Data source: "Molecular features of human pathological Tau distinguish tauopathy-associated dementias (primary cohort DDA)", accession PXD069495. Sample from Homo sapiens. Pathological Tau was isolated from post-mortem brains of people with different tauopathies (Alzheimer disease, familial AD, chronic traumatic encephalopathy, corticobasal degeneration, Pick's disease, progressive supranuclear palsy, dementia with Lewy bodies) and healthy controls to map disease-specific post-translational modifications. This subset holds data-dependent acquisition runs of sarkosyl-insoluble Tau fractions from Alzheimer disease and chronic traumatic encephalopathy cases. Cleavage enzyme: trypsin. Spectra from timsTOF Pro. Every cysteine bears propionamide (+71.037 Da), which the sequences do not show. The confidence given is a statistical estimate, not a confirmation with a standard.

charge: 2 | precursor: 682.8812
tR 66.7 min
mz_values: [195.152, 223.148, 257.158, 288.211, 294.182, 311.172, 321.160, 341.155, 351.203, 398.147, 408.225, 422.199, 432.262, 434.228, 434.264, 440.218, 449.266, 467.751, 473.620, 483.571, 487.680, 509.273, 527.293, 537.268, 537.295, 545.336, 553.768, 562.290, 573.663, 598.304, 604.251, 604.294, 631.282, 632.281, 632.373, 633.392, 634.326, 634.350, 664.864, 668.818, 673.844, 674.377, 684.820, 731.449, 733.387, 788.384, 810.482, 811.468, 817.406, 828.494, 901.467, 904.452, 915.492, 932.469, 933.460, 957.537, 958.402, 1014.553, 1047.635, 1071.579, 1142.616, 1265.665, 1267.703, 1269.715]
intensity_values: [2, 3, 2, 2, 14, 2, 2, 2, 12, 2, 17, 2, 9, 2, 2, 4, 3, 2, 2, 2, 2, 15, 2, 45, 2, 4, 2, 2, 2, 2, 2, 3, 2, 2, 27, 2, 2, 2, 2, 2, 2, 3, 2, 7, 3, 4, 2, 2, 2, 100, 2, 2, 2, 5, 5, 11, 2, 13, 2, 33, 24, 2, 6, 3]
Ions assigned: -
Interpretation: not identified
Measured neutral mass: 1363.748 Da